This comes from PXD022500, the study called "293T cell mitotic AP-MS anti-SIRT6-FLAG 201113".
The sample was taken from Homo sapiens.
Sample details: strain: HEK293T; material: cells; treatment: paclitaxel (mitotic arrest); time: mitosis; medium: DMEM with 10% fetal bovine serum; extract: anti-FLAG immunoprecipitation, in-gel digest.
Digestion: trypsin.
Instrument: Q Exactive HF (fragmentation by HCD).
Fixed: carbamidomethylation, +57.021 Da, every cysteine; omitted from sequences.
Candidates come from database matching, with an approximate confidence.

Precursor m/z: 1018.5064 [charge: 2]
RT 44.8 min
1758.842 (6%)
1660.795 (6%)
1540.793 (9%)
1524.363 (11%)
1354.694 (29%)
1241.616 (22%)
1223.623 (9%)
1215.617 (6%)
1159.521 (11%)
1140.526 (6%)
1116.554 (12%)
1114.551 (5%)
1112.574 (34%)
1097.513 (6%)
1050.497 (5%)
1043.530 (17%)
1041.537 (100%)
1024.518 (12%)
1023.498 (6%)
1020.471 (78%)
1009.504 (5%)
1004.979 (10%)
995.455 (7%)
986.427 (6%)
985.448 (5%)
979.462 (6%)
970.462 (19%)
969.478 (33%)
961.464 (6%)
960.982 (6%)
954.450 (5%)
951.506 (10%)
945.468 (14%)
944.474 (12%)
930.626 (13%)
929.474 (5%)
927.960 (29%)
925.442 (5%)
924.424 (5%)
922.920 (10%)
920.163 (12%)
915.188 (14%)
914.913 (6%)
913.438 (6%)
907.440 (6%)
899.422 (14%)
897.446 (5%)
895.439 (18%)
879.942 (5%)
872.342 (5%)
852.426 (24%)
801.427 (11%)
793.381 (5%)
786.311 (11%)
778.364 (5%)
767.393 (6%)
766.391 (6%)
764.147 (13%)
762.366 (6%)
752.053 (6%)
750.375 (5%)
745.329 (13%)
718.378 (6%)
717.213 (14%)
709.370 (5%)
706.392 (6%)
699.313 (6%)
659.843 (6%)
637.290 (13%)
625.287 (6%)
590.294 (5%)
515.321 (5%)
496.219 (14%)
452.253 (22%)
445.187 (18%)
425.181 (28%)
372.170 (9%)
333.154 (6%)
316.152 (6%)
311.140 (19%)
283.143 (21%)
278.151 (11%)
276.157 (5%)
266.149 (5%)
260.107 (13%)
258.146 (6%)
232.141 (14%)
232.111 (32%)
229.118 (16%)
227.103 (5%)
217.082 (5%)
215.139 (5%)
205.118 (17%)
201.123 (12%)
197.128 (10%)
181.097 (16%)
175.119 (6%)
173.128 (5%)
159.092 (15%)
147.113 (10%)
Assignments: 147.113 -> y1 +K | 276.157 -> y2 +E | 590.294 -> y4 +WQ | 944.474 -> y7 +PEK | 1041.537 -> y8 +P | 1112.574 -> y9 +A | 1241.616 -> y10 +E | 1354.694 -> y11 +L | 1540.793 -> y12 +W | 311.140 -> b2 +YF | 425.181 -> b3 +N | 496.219 -> b4 +A | 924.424 -> b7 +WLE | 995.455 -> b8 +A | 258.146 -> y2-H2O | 1024.518 -> y8-NH3 | 927.960 -> y15-H2O 2+ | 778.364 -> b6-NH3 | 283.143 -> a2 | 1009.504 -> parent-H2O 2+ | 266.149 -> internal APP | 333.154 -> internal FNA | 372.170 -> internal NAW | 452.253 -> internal PPEK | 766.391 -> internal PPEKWQ | 159.092 -> imm. W
Candidate peptides:
  YFNAWLEAPPEKWQEK (99%)
Modifications: none | Elemental formula: C98H134N22O26 | Theoretical neutral mass: 2034.9840 Da | Mass error: +7.0 ppm | Matched intensity: 36% | Backbone bonds with an ion: 11 of 15 | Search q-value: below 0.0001 | Neutral mass: 2034.998 Da